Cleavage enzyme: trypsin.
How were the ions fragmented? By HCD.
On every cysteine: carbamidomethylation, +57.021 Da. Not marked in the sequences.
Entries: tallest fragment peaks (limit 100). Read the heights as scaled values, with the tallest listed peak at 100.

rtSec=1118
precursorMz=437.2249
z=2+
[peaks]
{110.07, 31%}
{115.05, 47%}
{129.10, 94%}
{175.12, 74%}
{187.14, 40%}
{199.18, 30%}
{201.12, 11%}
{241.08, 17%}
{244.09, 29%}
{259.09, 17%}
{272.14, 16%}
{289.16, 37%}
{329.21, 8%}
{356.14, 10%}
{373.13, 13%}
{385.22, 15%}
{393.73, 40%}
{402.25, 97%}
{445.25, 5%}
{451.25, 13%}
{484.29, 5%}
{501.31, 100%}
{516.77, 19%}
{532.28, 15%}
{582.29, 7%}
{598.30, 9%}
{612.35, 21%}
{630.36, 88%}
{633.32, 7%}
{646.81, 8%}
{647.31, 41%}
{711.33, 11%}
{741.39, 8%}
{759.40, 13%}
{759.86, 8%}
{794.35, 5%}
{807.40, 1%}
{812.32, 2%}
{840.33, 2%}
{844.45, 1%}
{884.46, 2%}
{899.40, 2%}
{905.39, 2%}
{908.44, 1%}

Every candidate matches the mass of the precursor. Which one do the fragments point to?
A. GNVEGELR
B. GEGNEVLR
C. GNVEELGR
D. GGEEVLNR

The answer is GGEEVLNR, option D.

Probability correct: 99%
Assigned peaks:
m/z 115.05: b2+
m/z 175.12: y1+
m/z 241.08: internal EE-H2O
m/z 244.09: b3+
m/z 259.09: internal EE
m/z 272.14: y2-NH3+
m/z 289.16: y2+
m/z 373.13: b4+
m/z 385.22: y3-NH3+
m/z 402.25: y3+
m/z 484.29: y4-NH3+
m/z 501.31: y4+
m/z 612.35: y5-H2O+
m/z 630.36: y5+
m/z 741.39: y6-H2O+
m/z 759.40: y6+